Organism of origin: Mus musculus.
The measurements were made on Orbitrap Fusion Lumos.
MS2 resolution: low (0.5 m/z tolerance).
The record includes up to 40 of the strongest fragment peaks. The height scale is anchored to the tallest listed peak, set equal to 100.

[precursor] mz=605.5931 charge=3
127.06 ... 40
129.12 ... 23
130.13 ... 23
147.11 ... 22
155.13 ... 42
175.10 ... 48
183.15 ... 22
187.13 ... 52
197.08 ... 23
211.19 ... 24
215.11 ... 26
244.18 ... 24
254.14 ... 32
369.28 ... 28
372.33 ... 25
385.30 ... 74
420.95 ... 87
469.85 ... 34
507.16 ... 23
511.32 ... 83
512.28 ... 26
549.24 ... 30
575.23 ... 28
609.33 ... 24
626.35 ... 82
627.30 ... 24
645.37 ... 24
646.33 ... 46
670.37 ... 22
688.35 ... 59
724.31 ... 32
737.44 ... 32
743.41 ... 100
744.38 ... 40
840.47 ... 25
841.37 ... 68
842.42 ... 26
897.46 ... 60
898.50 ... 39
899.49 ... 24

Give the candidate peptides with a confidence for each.
LPSSSSEMGSQDGS[Phospho]PLR
Probability: 99%

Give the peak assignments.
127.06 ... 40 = unknown
129.12 ... 23 = unknown
130.13 ... 23 = unknown
147.11 ... 22 = unknown
155.13 ... 42 = unknown
175.10 ... 48 = y1
183.15 ... 22 = a2
187.13 ... 52 = unknown
197.08 ... 23 = unknown
211.19 ... 24 = b2
215.11 ... 26 = unknown
244.18 ... 24 = unknown
254.14 ... 32 = unknown
369.28 ... 28 = unknown
372.33 ... 25 = unknown
385.30 ... 74 = y3
420.95 ... 87 = unknown
469.85 ... 34 = unknown
507.16 ... 23 = unknown
511.32 ... 83 = y5-H3PO4
512.28 ... 26 = y5-H3PO4 M+1
549.24 ... 30 = unknown
575.23 ... 28 = unknown
609.33 ... 24 = y5
626.35 ... 82 = y6-H3PO4
627.30 ... 24 = y6-H3PO4 M+1
645.37 ... 24 = unknown
646.33 ... 46 = unknown
670.37 ... 22 = b7-H2O
688.35 ... 59 = b7
724.31 ... 32 = y6
737.44 ... 32 = unknown
743.41 ... 100 = unknown
744.38 ... 40 = unknown
840.47 ... 25 = unknown
841.37 ... 68 = unknown
842.42 ... 26 = unknown
897.46 ... 60 = unknown
898.50 ... 39 = unknown
899.49 ... 24 = unknown

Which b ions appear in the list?
b2 and b7.